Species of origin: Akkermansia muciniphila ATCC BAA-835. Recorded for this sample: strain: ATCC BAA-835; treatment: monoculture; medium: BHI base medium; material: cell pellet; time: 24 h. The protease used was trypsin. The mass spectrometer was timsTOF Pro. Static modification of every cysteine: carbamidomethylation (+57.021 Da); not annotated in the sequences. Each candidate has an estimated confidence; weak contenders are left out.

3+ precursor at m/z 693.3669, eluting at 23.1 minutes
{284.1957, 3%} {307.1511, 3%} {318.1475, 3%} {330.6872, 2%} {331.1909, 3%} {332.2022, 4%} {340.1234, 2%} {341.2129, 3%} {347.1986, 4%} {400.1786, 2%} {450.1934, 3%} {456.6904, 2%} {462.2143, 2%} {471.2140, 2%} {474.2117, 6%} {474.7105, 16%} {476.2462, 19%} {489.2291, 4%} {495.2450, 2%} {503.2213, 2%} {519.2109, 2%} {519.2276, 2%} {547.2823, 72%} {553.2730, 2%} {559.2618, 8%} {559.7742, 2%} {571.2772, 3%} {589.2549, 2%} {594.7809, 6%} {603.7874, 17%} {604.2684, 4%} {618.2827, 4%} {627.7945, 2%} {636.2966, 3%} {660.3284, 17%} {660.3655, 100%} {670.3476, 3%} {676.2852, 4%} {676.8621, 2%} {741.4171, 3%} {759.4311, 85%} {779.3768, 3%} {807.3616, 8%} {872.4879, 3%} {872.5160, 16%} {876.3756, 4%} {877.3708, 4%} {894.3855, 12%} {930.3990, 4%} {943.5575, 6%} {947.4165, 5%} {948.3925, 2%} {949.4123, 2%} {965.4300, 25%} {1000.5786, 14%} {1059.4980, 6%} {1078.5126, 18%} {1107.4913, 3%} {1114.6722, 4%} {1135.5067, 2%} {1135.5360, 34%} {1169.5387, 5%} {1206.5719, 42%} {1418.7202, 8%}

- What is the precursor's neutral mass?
  The neutral mass is 2077.079 Da, from (m/z − 1.00728) × 3.

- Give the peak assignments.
  284.1957 int AIV | 330.6872 y6^2 | 347.1986 y3 | 450.1934 b5 | 476.2462 y4 | 547.2823 y5 | 618.2827 b7-H2O | 636.2966 b7 | 660.3655 y6 | 741.4171 y7-H2O | 759.4311 y7 | 807.3616 b9 | 872.5160 y8 | 876.3756 b10-H2O | 877.3708 b10-NH3 | 894.3855 b10 | 943.5575 y9 | 947.4165 b11-H2O | 948.3925 b11-NH3 | 965.4300 b11 | 1000.5786 y10 | 1078.5126 b12 | 1135.5360 b13 | 1206.5719 b14 | 1418.7202 b16

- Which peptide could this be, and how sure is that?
  FASGSSVGNSALGAIVLAEATR
Confidence: near certain, 99%

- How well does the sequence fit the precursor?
  theoretical_mz=693.3674; error=-0.7 ppm.

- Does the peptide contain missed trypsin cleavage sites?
  No missed cleavages.

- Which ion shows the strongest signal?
  The peak at m/z 660.3655 is the ion y6, which here means the last 6 residues (LAEATR), charge 1+.

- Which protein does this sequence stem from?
  Fructose-bisphosphate aldolase (Amuc_0721, B2UQ23), residues 59 to 80.